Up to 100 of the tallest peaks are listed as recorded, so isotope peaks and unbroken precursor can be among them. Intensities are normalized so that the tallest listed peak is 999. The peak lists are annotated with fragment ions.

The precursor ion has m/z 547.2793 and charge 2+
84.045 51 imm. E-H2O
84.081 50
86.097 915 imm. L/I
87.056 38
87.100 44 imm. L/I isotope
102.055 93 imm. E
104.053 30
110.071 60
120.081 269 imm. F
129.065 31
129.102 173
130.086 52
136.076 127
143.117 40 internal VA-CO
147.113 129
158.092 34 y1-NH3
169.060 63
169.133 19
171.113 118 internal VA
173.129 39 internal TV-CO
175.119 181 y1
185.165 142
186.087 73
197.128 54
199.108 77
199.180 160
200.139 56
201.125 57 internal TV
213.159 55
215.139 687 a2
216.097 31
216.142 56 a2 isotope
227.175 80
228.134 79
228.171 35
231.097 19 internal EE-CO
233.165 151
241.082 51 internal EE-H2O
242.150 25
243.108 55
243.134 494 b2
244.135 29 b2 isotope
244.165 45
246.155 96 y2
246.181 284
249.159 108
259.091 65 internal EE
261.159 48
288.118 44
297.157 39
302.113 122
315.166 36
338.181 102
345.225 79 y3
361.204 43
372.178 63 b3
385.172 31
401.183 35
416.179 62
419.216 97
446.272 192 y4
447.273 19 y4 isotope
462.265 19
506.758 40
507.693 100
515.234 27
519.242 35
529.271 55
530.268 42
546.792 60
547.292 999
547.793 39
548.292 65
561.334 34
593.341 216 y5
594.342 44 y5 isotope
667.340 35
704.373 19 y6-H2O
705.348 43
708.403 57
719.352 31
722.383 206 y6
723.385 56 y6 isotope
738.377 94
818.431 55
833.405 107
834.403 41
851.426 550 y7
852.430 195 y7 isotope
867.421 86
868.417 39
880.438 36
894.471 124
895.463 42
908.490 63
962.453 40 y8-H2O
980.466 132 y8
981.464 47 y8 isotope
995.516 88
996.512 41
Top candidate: LEEEFTVAR (99%)
Elemental formula: C48H76N12O17; Calculated mass: 1092.5451 Da; Share of listed intensity explained: 49%; Bond coverage: 8 of 8; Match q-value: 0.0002; Source protein: Kinesin-like protein (PSYICH_LOCUS12063, A0A9P0D776); Protein's organism: Psylliodes chrysocephalus

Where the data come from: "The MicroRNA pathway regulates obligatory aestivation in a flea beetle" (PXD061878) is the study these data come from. The sample comes from Psylliodes chrysocephalus. Experimental condition: material: whole body, adult females (pool of 4). Digestion enzyme: trypsin. The measurements used Q Exactive as the mass spectrometer and HCD for fragmentation.